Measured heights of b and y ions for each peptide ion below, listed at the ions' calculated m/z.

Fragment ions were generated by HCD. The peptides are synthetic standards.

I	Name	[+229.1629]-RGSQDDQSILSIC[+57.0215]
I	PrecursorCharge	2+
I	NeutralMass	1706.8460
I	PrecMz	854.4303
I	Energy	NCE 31
Ion m/z	intensity	Ion
179.048	522	y1
292.133	233	y2
379.165	78	y3
386.271	22	b1
444.722	278	b6^2
492.249	67	y4
508.752	100	b7^2
552.268	444	b8^2
608.810	611	b9^2
658.383	22	b4
665.352	766	b10^2
708.868	999	b11^2
765.410	189	b12^2
773.410	233	b5
820.423	44	y7
888.437	433	b6
1016.496	67	b7
1103.528	178	b8
1216.612	244	b9
1329.696	278	b10
1416.728	211	b11
1529.812	67	b12

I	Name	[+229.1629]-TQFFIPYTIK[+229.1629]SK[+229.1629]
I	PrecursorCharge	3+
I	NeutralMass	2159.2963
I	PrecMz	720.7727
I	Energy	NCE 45
Ion m/z	intensity	Ion
331.218	420	b1
376.276	220	y1
410.786	30	y3^2
459.276	889	b2
463.308	370	y2
467.328	30	y4^2
517.852	60	y5^2
599.384	30	y6^2
606.345	999	b3
647.910	120	y7^2
753.413	759	b4
820.566	140	y3
866.497	230	b5
933.650	50	y4
1034.697	50	y5
1126.613	10	b7
1197.761	30	y6
1294.813	100	y7

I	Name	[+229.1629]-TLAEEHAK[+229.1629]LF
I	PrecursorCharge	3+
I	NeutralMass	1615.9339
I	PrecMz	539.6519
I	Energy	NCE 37
Ion m/z	intensity	Ion
166.086	10	y1
331.218	80	b1
422.766	140	y5^2
444.302	160	b2
455.745	569	b6^2
487.287	20	y6^2
491.264	190	b7^2
515.339	280	b3
636.428	410	y3
643.869	10	y9^2
644.382	689	b4
669.893	30	b8^2
707.465	609	y4
773.424	999	b5
844.524	90	y5
910.483	40	b6
973.567	30	y6
981.520	20	b7

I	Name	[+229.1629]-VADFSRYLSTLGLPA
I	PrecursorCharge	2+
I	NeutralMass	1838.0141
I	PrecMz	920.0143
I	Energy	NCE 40
Ion m/z	intensity	Ion
187.108	999	y2
300.192	30	y3
329.239	220	b1
400.276	80	b2
515.303	420	b3
534.787	20	b7^2
591.329	30	b8^2
634.845	60	b9^2
662.371	120	b4
685.369	160	b10^2
741.911	90	b11^2
749.403	70	b5
770.422	390	b12^2
826.964	30	b13^2
905.504	20	b6
1268.684	20	b9
1324.726	130	y12
1369.731	30	b10
1439.753	20	y13
1510.790	40	y14
1539.837	90	b12

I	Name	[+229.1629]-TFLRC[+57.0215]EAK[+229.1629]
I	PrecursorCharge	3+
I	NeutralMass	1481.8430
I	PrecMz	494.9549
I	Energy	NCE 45
Ion m/z	intensity	Ion
331.218	559	b1
374.239	80	b4^2
376.276	999	y1
447.313	460	y2
478.286	689	b2
518.776	40	b6^2
576.355	160	y3
591.370	270	b3
736.386	180	y4

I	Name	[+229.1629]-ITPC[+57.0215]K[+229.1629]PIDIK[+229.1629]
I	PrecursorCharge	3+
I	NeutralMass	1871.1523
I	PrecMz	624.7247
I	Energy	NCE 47
Ion m/z	intensity	Ion
343.254	959	b1
376.276	739	y1
444.302	609	b2
489.360	999	y2
529.825	70	b5^2
604.387	310	y3
692.407	100	b8^2
701.385	100	b4
714.936	110	y8^2
717.471	50	y4
765.460	40	y9^2
814.524	619	y5

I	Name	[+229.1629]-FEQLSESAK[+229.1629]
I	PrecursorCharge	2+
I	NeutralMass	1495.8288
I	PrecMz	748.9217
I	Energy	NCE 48
Ion m/z	intensity	Ion
376.276	490	y1
377.239	899	b1
447.313	200	y2
506.281	999	b2
534.345	190	y3
634.340	609	b3
663.387	60	y4
747.424	130	b4
750.419	100	y5
834.456	80	b5
863.504	30	y6
963.498	40	b6
991.562	10	y7
1050.531	30	b7

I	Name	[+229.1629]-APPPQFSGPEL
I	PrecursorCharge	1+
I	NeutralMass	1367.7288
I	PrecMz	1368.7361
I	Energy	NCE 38
Ion m/z	intensity	Ion
261.145	10	y2
301.207	799	b1
358.197	260	y3
398.260	529	b2
415.219	120	y4
495.313	30	b3
502.251	60	y5
649.319	100	y6
720.424	40	b5
777.378	20	y7
867.493	40	b6
874.430	280	y8
971.483	999	y9
1068.536	310	y10

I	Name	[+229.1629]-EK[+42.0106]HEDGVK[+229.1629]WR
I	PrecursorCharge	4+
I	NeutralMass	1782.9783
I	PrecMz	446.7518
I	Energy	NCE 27
Ion m/z	intensity	Ion
175.119	110	y1
333.692	719	b3^2
359.213	260	b1
359.732	50	y3^2
361.198	30	y2
398.214	450	b4^2
409.266	20	y4^2
419.230	210	y8^3
437.777	599	y5^2
455.727	320	b5^2
475.270	250	b8^3
475.932	519	y9^3
484.238	60	b6^2
495.290	839	y6^2
529.318	220	b2
533.772	10	b7^2
537.296	80	b9^3
559.811	999	y7^2
628.341	100	y8^2
666.377	40	b3

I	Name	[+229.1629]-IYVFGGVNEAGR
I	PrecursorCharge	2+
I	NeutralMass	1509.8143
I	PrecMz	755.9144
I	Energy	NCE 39
Ion m/z	intensity	Ion
175.119	390	y1
232.140	70	y2
303.178	490	y3
343.254	999	b1
432.220	90	y4
506.318	809	b2
546.263	60	y5
605.386	519	b3
645.331	30	y6
702.353	90	y7
752.454	170	b4
759.374	280	y8
809.476	140	b5
866.497	390	b6
906.443	370	y9
965.566	110	b7
1005.511	230	y10
1079.609	90	b8
1168.575	430	y11
1208.651	40	b9
1336.710	30	b11

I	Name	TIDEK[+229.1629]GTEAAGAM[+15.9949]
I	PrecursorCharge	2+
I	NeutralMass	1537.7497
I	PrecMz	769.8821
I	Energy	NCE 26
Ion m/z	intensity	Ion
166.053	929	y1
215.139	50	b2
237.090	509	y2
294.112	999	y3
330.166	50	b3
365.149	719	y4
436.186	370	y5
459.209	20	b4
540.781	30	y9^2
552.293	30	b8^2
565.229	60	y6
587.811	90	b9^2
605.303	90	y10^2
623.330	140	b10^2
651.841	270	b11^2
662.816	220	y11^2
666.276	20	y7
687.359	639	b12^2
723.298	100	y8
816.466	210	b5
873.488	60	b6
974.536	130	b7
1080.556	40	y9
1103.578	350	b8
1174.615	500	b9
1245.652	769	b10
1302.674	240	b11
1324.625	50	y11
1373.711	230	b12

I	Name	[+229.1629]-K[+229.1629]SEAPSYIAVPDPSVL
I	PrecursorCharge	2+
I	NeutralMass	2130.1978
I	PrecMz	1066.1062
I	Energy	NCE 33
Ion m/z	intensity	Ion
231.170	30	y2
318.202	10	y3
415.255	330	y4
530.282	20	y5
587.428	50	b1
627.335	270	y6
667.890	420	b8^2
674.460	20	b2
703.408	999	b9^2
726.403	30	y7
752.942	240	b10^2
803.503	60	b3
858.982	30	b12^2
874.540	110	b4
1058.625	20	b6
1221.688	50	b7
1334.772	60	b8
1405.809	140	b9
1504.878	140	b10
1716.957	10	b12

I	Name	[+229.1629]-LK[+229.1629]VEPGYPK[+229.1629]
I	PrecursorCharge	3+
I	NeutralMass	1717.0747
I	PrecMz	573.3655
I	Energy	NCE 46
Ion m/z	intensity	Ion
237.168	40	y2^2
343.254	240	b1
350.760	280	b2^2
376.276	280	y1
400.294	120	b3^2
464.815	230	b4^2
473.328	999	y2
513.342	80	b5^2
541.852	120	b6^2
623.384	10	b7^2
636.392	60	y3
688.421	10	y8^2
693.413	80	y4
700.512	190	b2
790.466	230	y5
799.581	70	b3
919.509	20	y6
928.623	90	b4
1025.676	10	b5
1082.697	30	b6

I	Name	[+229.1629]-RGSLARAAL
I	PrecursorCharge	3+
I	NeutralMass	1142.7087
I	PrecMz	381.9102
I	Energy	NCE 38
Ion m/z	intensity	Ion
132.102	774	y1
193.639	354	b1^2
203.139	258	y2
251.161	32	y5^2
265.666	193	b3^2
322.208	451	b4^2
357.727	644	b5^2
386.271	32	b1
430.277	193	y4
435.777	32	b6^2
501.314	999	y5
614.398	161	y6
643.409	64	b4
701.430	97	y7
714.446	97	b5
758.452	193	y8